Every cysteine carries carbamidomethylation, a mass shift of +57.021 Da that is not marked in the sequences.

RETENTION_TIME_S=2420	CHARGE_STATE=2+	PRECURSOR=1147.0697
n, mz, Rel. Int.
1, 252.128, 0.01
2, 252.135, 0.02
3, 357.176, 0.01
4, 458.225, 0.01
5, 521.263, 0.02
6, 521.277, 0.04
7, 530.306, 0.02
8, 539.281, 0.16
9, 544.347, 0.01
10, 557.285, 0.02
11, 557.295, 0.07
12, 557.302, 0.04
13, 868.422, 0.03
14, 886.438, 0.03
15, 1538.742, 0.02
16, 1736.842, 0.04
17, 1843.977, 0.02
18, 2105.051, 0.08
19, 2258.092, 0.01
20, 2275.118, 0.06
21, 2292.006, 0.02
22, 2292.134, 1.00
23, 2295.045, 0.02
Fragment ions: 544.35 is y(5), 1538.74 is y(15), 1736.84 is y(17) +PT, 2105.05 is y(21), 357.18 is b(4), 458.23 is b(5) +T, 557.30 is b(6) +V, 886.44 is b(9) +PTM, 539.28 is b(6)-H2O, 868.42 is b(9)-H2O
Likeliest peptide: TSPATVPTMGTSTSTAEQ(+0.98)IVQGK (75%)
Precursor neutral mass: 2292.125 Da

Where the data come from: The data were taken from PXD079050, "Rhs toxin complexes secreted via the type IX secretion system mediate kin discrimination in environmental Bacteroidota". The sample material stems from Chryseobacterium nematophagum. Conditions of this sample: material: culture supernatant (secreted proteins); time: overnight culture; extract: TCA precipitation. enzyme=trypsin. Acquisition instrument: timsTOF HT.